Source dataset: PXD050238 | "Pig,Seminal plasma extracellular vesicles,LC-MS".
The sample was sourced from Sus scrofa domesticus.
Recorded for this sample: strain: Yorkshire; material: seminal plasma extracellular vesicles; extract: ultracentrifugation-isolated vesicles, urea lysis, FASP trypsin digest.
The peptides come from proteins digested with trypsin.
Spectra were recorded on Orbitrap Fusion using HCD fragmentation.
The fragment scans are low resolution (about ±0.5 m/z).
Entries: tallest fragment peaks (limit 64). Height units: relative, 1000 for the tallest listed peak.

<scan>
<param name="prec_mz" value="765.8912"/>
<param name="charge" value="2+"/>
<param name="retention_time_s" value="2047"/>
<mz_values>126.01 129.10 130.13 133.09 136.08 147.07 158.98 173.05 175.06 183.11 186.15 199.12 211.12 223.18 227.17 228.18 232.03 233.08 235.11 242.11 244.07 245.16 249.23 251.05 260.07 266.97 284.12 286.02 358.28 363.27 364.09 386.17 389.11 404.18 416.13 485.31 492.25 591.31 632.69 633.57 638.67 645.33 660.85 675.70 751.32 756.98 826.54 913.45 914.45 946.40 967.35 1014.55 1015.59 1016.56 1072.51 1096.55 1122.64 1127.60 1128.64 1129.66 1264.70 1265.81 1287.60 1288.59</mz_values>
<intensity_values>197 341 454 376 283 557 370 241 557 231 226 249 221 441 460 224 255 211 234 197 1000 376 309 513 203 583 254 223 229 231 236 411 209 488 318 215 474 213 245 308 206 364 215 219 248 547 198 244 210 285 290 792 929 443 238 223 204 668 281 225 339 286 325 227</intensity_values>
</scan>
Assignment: EHHITSVELFYR
Confidence in the match: 0.99
Competing matches: n/a
Formula: C70H103N19O20
Mass error: +3.4 ppm
Share of listed intensity explained: 27%
Stretches of unproven order: E1-H2, V7-L9, F10-Y11
Fragment ions: 175.06 y1 | 485.31 y3 | 826.54 y6 | 913.45 y7 | 1014.55 y8 | 1127.60 y9 | 1264.70 y10 | 266.97 b2 | 404.18 b3 | 386.17 b3-H2O | 756.98 p-H2O++ | 136.08 imm(Y) | 1128.64 y9 13C | 1265.81 y10 13C